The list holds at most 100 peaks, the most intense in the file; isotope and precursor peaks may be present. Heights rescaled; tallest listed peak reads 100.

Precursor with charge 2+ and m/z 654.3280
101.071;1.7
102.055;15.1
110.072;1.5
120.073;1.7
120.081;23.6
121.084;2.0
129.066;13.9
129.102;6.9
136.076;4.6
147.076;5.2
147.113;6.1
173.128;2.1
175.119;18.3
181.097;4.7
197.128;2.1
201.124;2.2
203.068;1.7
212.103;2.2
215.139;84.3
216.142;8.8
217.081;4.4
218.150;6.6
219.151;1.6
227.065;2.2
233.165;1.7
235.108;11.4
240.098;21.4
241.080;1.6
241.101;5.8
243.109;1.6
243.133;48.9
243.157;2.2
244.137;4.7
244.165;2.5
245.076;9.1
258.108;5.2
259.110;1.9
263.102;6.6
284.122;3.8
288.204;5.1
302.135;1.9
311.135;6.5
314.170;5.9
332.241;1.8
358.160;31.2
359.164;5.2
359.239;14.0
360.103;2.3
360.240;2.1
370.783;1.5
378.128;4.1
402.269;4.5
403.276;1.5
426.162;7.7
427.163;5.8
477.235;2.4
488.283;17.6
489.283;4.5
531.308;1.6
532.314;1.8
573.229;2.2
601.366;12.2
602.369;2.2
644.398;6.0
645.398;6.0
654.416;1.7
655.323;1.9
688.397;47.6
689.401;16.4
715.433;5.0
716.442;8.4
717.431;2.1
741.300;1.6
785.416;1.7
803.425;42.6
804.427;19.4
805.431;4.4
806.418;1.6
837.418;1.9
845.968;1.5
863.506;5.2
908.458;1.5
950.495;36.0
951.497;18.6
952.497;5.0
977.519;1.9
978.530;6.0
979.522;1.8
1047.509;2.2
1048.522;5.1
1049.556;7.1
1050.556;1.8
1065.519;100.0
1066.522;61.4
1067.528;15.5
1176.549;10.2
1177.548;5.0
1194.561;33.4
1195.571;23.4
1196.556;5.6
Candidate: IEDFDSLEALR, secure, 99%
Calculated mass: 1306.6405 Da; Precursor mass error: +0.7 ppm; Protein's organism: Homo sapiens
Fragment matches: [(1065.52, "y9"), (215.14, "a2"), (1066.52, "y9 iso1"), (243.13, "b2"), (688.40, "y6"), (803.43, "y7"), (950.50, "y8"), (1194.56, "y10"), (358.16, "b3"), (120.08, "F immonium"), (1195.57, "y10 iso1"), (804.43, "y7 iso1"), (951.50, "y8 iso1"), (175.12, "y1"), (488.28, "y4"), (689.40, "y6 iso1"), (1067.53, "y9 iso2"), (102.06, "E immonium"), (359.24, "y3"), (601.37, "y5"), (235.11, "int(DF-CO)"), (1176.55, "y10-H2O"), (245.08, "int(ED)"), (216.14, "a2 iso1"), (263.10, "int(DF)"), (314.17, "int(LEA)"), (359.16, "b3 iso1"), (288.20, "y2"), (952.50, "y8 iso2"), (1177.55, "y10-H2O iso1"), (244.14, "b2 iso1"), (489.28, "y4 iso1"), (217.08, "int(ED-CO)"), (805.43, "y7 iso2"), (378.13, "int(DFD)"), (602.37, "y5 iso1"), (1047.51, "y9-H2O"), (227.07, "int(ED-H2O)"), (201.12, "int(SL)"), (173.13, "int(SL-CO)"), (360.24, "y3 iso1"), (121.08, "F immonium iso1"), (785.42, "y7-H2O"), (203.07, "int(DS)")]

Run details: Source organism: Homo sapiens. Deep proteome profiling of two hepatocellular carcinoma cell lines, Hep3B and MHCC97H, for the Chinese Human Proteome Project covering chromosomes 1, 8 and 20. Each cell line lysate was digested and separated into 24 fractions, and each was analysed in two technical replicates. Recorded for this sample: run type: fraction series; strain: Hep3B; material: cells; health: hepatocellular carcinoma; method: Q Exactive, data-dependent LC-MS/MS; fraction: fraction 24. The technique used to fragment the peptides was HCD.